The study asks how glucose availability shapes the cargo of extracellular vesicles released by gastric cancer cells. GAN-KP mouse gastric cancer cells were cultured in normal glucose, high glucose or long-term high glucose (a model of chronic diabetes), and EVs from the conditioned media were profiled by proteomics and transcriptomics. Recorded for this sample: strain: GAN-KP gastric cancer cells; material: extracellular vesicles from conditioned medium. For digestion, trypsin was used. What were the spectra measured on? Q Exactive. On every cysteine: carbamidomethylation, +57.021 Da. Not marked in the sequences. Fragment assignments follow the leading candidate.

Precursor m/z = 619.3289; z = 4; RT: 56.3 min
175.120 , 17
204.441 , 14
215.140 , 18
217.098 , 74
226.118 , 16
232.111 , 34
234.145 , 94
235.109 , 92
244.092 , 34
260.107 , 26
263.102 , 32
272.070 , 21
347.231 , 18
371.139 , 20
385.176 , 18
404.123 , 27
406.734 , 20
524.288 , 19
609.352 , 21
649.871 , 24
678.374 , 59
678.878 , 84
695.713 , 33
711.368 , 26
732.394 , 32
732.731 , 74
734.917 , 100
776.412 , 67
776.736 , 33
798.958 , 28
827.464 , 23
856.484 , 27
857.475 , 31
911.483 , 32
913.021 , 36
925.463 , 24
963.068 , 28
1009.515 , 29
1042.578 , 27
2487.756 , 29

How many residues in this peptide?
Its length is 21 residues.

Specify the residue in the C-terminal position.
Lysine, i.e. K.

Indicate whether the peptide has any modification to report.
Negative.

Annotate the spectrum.
y2 +SK = 234.145 | y3 +L = 347.231 | y8 = 857.475 | y11++ +WVR = 649.871 | y12++ +G = 678.374 | y13++ +L = 734.917 | y14++ +K = 798.958 | y15++ +D = 856.484 | y16++ +L = 913.021 | y18++ +CV = 1042.578 | y20+++ +DQ = 776.412 | b2 +FD = 263.102 | b20+++ = 776.736 | a2 = 235.109 | int. CV-CO = 232.111 | int. DQ = 244.092 | int. CV = 260.107 | int. DQC = 404.123 | y12++ iso1 = 678.878

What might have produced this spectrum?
{"FDQCVLDKLGWVRPDLGQLSK": "high"}

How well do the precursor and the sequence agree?
Error +3.1 ppm vs. calculated m/z 619.3270.

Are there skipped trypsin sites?
1, on the C-terminal side of K8.

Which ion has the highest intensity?
You are looking at y13++ at m/z 734.917, which corresponds to the last 13 residues (LGWVRPDLGQLSK), charge 2+.